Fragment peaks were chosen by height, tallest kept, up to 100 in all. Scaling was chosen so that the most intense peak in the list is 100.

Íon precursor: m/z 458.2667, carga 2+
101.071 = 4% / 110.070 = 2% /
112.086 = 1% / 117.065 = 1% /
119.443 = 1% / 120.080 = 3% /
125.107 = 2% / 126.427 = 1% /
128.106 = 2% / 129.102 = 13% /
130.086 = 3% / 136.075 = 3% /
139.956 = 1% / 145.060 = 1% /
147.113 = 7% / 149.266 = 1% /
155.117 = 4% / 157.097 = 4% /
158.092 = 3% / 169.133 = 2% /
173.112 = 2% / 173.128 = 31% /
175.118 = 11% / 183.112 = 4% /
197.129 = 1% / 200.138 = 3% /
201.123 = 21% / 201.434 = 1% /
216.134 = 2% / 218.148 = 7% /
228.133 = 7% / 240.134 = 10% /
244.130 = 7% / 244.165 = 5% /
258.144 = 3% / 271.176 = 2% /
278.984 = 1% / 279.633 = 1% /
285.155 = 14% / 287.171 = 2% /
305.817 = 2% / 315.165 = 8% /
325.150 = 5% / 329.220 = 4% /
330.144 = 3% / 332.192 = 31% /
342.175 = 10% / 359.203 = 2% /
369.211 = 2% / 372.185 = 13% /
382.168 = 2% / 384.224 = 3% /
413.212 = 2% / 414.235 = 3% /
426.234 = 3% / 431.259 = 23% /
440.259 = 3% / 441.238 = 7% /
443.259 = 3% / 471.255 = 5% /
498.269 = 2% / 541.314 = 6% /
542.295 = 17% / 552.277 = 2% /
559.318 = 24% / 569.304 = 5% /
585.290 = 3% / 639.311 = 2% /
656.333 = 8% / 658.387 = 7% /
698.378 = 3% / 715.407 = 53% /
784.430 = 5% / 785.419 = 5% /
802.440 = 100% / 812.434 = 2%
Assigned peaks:
- y1, 147.113
- y2, 218.148
- y3, 332.192
- y4, 431.259
- y4++, 216.134
- y5, 559.318
- y6, 658.387
- y7, 715.407
- y8, 802.440
- b2, 201.123
- b3, 258.144
- b7, 698.378
- y1-H2O, 129.102
- y1-NH3, 130.086
- y2-H2O, 200.138
- y3-NH3, 315.165
- y4-NH3, 414.235
- y5-NH3, 542.295
- y8-H2O, 784.430
- y8-NH3, 785.419
- b2-H2O, 183.112
- b3-H2O, 240.134
- a2, 173.128
- internal-SG-CO, 117.065
- internal-SG, 145.060
- internal-GV, 157.097
- internal-VQ, 228.133
- internal-SGV, 244.130
- internal-GVQ, 285.155
- internal-QVN, 342.175
- internal-SGVQ, 372.185
- internal-GVQV, 384.224
- internal-QVNA, 413.212
- immonium Q, 101.071
Top candidate: ISGVQVNAK
Probability: 0.99
Elemental formula: C39H70N12O13; Calculated monoisotopic mass: 914.5185 Da; Precursor mass error: +0.3 ppm; Backbone bonds with an ion: 8 of 8; Stretches of unproven order: none

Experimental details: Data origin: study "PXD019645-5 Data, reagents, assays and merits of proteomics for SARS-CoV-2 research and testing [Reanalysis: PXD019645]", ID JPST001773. The peptides result from digestion with trypsin. Spectrometer: Orbitrap Fusion Lumos.